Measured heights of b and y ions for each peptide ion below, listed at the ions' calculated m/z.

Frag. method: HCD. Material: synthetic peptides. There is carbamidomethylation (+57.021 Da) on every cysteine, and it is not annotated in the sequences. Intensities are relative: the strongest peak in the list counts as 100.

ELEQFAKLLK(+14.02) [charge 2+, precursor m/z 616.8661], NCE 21
161.128 | 36% [y1]
243.134 | 15% [b2]
387.297 | 20% [y3]
495.803 | 100% [y8^2+]
552.345 | 56% [y9^2+]
586.429 | 18% [y5]
647.304 | 11% [b5]
733.497 | 56% [y6]
861.556 | 44% [y7]
990.598 | 59% [y8]
1072.604 | 42% [b9]

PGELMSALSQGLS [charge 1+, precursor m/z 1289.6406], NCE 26
284.124 | 14% [b3]
397.208 | 26% [b4]
404.214 | 5% [y4]
491.246 | 6% [y5]
528.249 | 27% [b5]
604.330 | 5% [y6]
615.281 | 22% [b6]
675.367 | 6% [y7]
686.318 | 56% [b7]
762.399 | 14% [y8]
799.402 | 100% [b8]
886.434 | 43% [b9]
893.440 | 6% [y9]
1006.524 | 4% [y10]
1014.492 | 55% [b10]
1071.514 | 34% [b11]
1184.598 | 84% [b12]

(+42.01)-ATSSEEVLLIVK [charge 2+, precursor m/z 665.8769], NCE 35
147.113 | 77% [y1]
215.103 | 59% [b2]
246.181 | 100% [y2]
302.135 | 18% [b3]
359.265 | 74% [y3]
389.167 | 10% [b4]
472.349 | 73% [y4]
515.313 | 4% [y9^2+]
518.209 | 14% [b5]
585.433 | 58% [y5]
647.252 | 54% [b6]
684.502 | 43% [y6]
746.320 | 37% [b7]
813.544 | 59% [y7]
859.404 | 12% [b8]
942.587 | 52% [y8]
1029.619 | 62% [y9]
1116.651 | 28% [y10]

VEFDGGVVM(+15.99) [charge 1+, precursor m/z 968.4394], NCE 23
166.053 | 4% [y1]
229.118 | 2% [b2]
265.122 | 17% [y2]
364.190 | 6% [y3]
376.187 | 2% [b3]
421.212 | 8% [y4]
478.233 | 14% [y5]
491.214 | 4% [b4]
548.235 | 2% [b5]
593.260 | 14% [y6]
605.257 | 24% [b6]
704.325 | 100% [b7]
740.328 | 27% [y7]
803.393 | 71% [b8]
869.371 | 2% [y8]

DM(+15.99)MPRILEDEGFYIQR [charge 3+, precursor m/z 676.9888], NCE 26
175.119 | 11% [y1]
263.070 | 77% [b2]
290.166 | 8% [y4^2+]
303.178 | 21% [y2]
324.136 | 3% [b5^2+]
363.700 | 8% [y5^2+]
380.678 | 9% [b6^2+]
392.211 | 2% [y6^2+]
394.110 | 14% [b3]
416.262 | 44% [y3]
437.220 | 7% [b7^2+]
501.741 | 8% [b8^2+]
559.254 | 17% [b9^2+]
579.325 | 91% [y4]
623.776 | 11% [b10^2+]
647.264 | 6% [b5]
652.286 | 13% [b11^2+]
725.821 | 5% [b12^2+]
726.393 | 30% [y5]
760.348 | 16% [b6]
769.902 | 4% [y12^2+]
783.415 | 84% [y6]
818.428 | 100% [y13^2+]
873.432 | 21% [b7]
883.948 | 96% [y14^2+]
912.457 | 17% [y7]
1002.475 | 19% [b8]
1027.484 | 24% [y8]
1117.502 | 16% [b9]
1156.527 | 11% [y9]
1246.544 | 7% [b10]
1303.566 | 17% [b11]
1450.634 | 3% [b12]

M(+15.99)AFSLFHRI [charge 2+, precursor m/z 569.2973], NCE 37
132.102 | 2% [y1]
219.080 | 50% [b2]
286.669 | 5% [y4^2+]
288.203 | 19% [y2]
343.211 | 3% [y5^2+]
366.148 | 24% [b3]
386.727 | 4% [y6^2+]
425.262 | 36% [y3]
453.180 | 3% [b4]
460.261 | 5% [y7^2+]
566.264 | 2% [b5]
572.330 | 72% [y4]
685.414 | 35% [y5]
772.446 | 100% [y6]
919.515 | 69% [y7]
990.552 | 21% [y8]

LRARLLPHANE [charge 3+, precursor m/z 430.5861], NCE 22
148.060 | 26% [y1]
249.169 | 1% [b4^2+]
262.103 | 29% [y2]
333.140 | 9% [y3]
362.253 | 4% [b6^2+]
410.779 | 4% [b7^2+]
479.309 | 99% [b8^2+]
514.827 | 100% [b9^2+]
567.252 | 4% [y5]
571.849 | 57% [b10^2+]

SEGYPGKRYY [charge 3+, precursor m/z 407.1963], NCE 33
182.081 | 2% [y1]
217.082 | 8% [b2]
274.103 | 2% [b3]
343.685 | 3% [y5^2+]
392.211 | 100% [y6^2+]
473.743 | 4% [y7^2+]
501.246 | 4% [y3]
502.253 | 6% [y8^2+]
566.775 | 1% [y9^2+]
629.341 | 7% [y4]
686.362 | 37% [y5]
783.415 | 69% [y6]

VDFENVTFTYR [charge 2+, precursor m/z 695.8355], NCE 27
175.119 | 6% [y1]
215.103 | 21% [b2]
338.182 | 8% [y2]
362.171 | 13% [b3]
439.230 | 16% [y3]
491.214 | 8% [b4]
586.298 | 26% [y4]
588.788 | 7% [y9^2+]
605.257 | 12% [b5]
687.346 | 100% [y5]
704.325 | 7% [b6]
786.414 | 25% [y6]
900.457 | 48% [y7]
1029.500 | 23% [y8]
1176.568 | 13% [y9]
1291.595 | 9% [y10]

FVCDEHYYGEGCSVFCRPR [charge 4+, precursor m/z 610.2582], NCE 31
175.119 | 2% [y1]
247.144 | 9% [b2]
272.172 | 2% [y2]
394.655 | 1% [b6^2+]
407.175 | 1% [b3]
461.240 | 2% [y7^2+]
569.766 | 8% [y9^2+]
588.303 | 2% [y4]
596.596 | 9% [y14^3+]
634.287 | 5% [y10^2+]
639.610 | 5% [y15^3+]
662.798 | 21% [y11^2+]
677.953 | 7% [y16^3+]
731.296 | 100% [y17^3+]
735.372 | 1% [y5]
744.330 | 32% [y12^2+]
764.319 | 20% [y18^3+]
788.303 | 2% [b6]
825.861 | 32% [y13^2+]
894.391 | 12% [y14^2+]
921.472 | 9% [y7]
958.912 | 4% [y15^2+]
1016.425 | 3% [y16^2+]